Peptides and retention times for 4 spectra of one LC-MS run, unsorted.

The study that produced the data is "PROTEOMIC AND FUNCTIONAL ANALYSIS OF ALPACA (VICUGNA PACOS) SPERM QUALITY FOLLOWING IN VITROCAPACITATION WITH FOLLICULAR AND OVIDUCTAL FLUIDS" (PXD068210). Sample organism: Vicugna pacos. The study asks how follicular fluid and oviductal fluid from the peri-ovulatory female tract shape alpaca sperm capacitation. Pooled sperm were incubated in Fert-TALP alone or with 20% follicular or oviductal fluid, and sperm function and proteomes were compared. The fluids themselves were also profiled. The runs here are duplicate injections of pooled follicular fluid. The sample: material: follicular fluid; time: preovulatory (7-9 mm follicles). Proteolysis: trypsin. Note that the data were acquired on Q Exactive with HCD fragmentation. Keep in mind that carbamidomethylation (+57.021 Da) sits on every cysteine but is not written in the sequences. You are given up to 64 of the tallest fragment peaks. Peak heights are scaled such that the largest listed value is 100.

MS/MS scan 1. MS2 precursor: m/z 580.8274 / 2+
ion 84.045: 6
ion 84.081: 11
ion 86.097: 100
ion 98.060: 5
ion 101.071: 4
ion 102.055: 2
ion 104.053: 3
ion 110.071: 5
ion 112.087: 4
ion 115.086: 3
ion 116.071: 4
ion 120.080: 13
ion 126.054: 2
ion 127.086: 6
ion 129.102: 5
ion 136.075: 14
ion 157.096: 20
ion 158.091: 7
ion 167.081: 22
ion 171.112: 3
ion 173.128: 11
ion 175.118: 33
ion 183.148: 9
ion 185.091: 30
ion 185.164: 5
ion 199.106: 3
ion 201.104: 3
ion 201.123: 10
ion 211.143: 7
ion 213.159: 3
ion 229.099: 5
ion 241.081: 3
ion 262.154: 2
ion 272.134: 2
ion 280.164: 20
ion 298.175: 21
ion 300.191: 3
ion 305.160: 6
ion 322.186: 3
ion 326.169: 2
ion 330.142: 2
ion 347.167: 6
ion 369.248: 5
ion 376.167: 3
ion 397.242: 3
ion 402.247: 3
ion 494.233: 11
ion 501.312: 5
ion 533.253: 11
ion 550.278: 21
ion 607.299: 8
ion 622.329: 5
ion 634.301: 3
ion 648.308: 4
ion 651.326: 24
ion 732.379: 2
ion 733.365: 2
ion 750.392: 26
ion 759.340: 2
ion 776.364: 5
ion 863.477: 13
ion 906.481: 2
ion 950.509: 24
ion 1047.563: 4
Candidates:
#1 IPSLVTPMFR (confident, 99%)
Fragment ions: 175.118 y1 | 322.186 y2 | 550.278 y4 | 651.326 y5 | 326.169 y5^2+ | 750.392 y6 | 863.477 y7 | 950.509 y8 | 1047.563 y9 | 211.143 b2 | 298.175 b3 | 158.091 y1-NH3 | 305.160 y2-NH3 | 533.253 y4-NH3 | 634.301 y5-NH3 | 732.379 y6-H2O | 733.365 y6-NH3 | 280.164 b3-H2O | 183.148 a2 | 157.096 PS-CO internal | 167.081 PS-H2O internal | 171.112 TP-CO internal | 173.128 SL-CO internal | 185.091 PS internal | 185.164 LV-CO internal | 199.106 TP internal | 201.104 PM-CO internal | 201.123 SL internal | 213.159 LV internal | 229.099 PM internal | 300.191 SLV internal | 376.167 PMF internal | 397.242 PSLV internal | 86.097 immonium L/I | 104.053 immonium M | 112.087 immonium R-NH3 | 120.080 immonium F
RT (min): 55.5

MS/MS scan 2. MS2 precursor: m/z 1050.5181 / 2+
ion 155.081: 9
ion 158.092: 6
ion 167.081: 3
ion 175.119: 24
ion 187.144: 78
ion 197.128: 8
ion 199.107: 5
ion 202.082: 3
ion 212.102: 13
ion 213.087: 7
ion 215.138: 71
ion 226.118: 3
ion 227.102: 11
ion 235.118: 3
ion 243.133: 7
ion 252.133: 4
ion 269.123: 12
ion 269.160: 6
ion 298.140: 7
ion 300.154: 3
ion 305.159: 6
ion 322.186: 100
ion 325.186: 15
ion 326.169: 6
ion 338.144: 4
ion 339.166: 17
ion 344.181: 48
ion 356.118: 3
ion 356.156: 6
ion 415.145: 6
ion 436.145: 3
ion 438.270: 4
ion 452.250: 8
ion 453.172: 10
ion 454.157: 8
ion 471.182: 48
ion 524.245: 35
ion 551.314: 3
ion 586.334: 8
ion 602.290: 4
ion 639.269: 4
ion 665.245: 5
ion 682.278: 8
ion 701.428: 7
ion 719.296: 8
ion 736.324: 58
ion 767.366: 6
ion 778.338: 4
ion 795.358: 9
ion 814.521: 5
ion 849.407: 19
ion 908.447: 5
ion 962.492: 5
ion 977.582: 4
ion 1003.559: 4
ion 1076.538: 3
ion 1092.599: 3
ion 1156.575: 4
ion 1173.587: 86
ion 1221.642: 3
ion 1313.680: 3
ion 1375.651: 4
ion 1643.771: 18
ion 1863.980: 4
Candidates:
#1 TLEIPGNSDPNIIPDSDFR (confident, 99%)
Fragment ions: 175.119 y1 | 322.186 y2 | 524.245 y4 | 639.269 y5 | 736.324 y6 | 849.407 y7 | 962.492 y8 | 1076.538 y9 | 1173.587 y10 | 1375.651 y12 | 1643.771 y15 | 215.138 b2 | 344.181 b3 | 158.092 y1-NH3 | 305.159 y2-NH3 | 719.296 y6-NH3 | 197.128 b2-H2O | 326.169 b3-H2O | 187.144 a2 | 155.081 PG internal | 202.082 NS internal | 212.102 PN internal | 213.087 DP internal | 243.133 LE internal | 269.123 PGN internal | 325.186 PNI internal | 356.156 PGNS internal | 415.145 PDSD internal | 438.270 PNII internal | 471.182 PGNSD internal
RT (min): 70.7

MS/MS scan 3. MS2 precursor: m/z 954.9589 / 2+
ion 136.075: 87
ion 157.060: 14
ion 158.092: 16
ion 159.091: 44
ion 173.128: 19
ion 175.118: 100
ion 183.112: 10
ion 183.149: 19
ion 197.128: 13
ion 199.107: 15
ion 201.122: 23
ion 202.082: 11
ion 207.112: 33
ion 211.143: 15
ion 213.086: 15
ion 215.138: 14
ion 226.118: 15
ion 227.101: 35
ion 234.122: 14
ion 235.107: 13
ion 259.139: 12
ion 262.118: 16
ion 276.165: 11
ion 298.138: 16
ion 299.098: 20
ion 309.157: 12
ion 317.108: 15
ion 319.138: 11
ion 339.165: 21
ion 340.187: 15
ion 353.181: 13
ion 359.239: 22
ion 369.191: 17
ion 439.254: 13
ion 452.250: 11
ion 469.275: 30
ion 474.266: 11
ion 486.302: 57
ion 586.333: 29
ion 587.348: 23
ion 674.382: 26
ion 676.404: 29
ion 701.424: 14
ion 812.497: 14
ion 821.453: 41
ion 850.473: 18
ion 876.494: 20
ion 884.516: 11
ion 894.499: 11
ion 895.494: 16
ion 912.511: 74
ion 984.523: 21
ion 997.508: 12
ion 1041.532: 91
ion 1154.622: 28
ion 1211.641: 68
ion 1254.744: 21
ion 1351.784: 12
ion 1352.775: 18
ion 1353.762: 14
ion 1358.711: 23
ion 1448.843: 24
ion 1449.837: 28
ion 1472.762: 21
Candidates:
#1 YADSNFGLGYFSTPLTR (confident, 99%)
Fragment ions: 175.118 y1 | 276.165 y2 | 486.302 y4 | 587.348 y5 | 674.382 y6 | 821.453 y7 | 984.523 y8 | 1041.532 y9 | 1154.622 y10 | 1211.641 y11 | 1358.711 y12 | 1472.762 y13 | 235.107 b2 | 158.092 y1-NH3 | 259.139 y2-NH3 | 469.275 y4-NH3 | 207.112 a2 | 183.149 PL-CO internal | 197.128 LT-H2O internal | 199.107 TP internal | 202.082 SN internal | 211.143 PL internal | 215.138 LT internal | 234.122 NF-CO internal | 262.118 NF internal | 299.098 DSN-H2O internal | 317.108 DSN internal | 319.138 NFG internal | 136.075 immonium Y
RT (min): 77.7

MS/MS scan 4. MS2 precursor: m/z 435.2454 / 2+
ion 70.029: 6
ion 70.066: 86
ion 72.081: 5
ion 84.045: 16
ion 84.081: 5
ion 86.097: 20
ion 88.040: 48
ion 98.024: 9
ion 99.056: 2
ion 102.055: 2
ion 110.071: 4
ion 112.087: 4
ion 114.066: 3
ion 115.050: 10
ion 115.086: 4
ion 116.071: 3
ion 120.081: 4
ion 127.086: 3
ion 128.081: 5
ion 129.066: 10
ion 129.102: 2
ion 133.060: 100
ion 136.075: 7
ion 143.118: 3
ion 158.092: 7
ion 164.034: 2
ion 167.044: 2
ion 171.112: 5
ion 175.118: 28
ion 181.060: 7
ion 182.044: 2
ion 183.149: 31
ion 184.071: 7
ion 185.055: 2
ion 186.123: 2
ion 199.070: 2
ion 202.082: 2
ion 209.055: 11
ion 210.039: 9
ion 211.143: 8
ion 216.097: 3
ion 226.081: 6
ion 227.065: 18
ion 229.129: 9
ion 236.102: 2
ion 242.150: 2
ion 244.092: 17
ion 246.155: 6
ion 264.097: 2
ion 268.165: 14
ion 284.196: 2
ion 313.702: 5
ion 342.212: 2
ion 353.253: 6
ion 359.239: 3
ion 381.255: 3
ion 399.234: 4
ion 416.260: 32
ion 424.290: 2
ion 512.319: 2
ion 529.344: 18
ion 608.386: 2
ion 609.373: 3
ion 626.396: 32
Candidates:
#1 DQPLGLAR (confident, 99%)
Fragment ions: 175.118 y1 | 246.155 y2 | 359.239 y3 | 416.260 y4 | 529.344 y5 | 626.396 y6 | 313.702 y6^2+ | 244.092 b2 | 158.092 y1-NH3 | 229.129 y2-NH3 | 342.212 y3-NH3 | 399.234 y4-NH3 | 512.319 y5-NH3 | 609.373 y6-NH3 | 226.081 b2-H2O | 227.065 b2-NH3 | 88.040 a1 | 216.097 a2 | 143.118 LG-CO internal | 171.112 LG internal | 183.149 PL-CO internal | 211.143 PL internal | 242.150 GLA internal | 268.165 PLG internal | 284.196 LGL internal | 70.066 immonium P | 84.045 immonium Q-NH3 | 86.097 immonium L/I | 112.087 immonium R-NH3
RT (min): 33.1